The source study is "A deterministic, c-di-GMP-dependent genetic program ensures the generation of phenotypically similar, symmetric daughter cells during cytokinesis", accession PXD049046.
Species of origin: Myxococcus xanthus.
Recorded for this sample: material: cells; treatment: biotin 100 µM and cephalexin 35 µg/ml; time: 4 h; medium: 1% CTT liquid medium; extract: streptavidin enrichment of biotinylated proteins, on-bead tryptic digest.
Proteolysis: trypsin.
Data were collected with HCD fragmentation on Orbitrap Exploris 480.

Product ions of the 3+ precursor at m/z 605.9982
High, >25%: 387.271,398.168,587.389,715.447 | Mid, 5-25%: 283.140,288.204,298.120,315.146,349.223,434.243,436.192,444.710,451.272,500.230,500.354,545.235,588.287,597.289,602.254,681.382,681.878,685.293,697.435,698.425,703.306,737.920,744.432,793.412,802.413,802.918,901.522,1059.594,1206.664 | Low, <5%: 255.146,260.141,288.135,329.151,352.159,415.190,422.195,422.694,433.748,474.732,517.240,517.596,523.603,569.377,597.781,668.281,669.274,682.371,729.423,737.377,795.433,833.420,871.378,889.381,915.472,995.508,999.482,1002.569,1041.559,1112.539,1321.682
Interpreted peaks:
288.204 → y2 +LR
387.271 → y3 +V
500.354 → y4 +L
587.389 → y5 +S
715.447 → y6 +Q
901.522 → y7 +W
451.272 → y7^2
1002.569 → y8 +T
1059.594 → y9 +G
1206.664 → y10 +F
1321.682 → y11 +D
802.413 → y14^2 +PGQ
915.472 → b9
569.377 → y5-H2O
697.435 → y6-H2O
698.425 → y6-NH3
793.412 → y14-H2O^2
349.223 → b4-H2O
260.141 → internal TW-CO
283.140 → internal PGQ
288.135 → internal TW
315.146 → internal WQ
398.168 → internal PGQD
545.235 → internal PGQDF
602.254 → internal PGQDFG
802.918 → y14^2 13C
Putative peptide: LVPGQDFGTWQSLVLR
Certainty: confident, 99%
Other candidates: none
Calculated monoisotopic mass: 1814.9679 Da
Precursor mass error: +2.7 ppm
Cleavages seen: 11 of 15
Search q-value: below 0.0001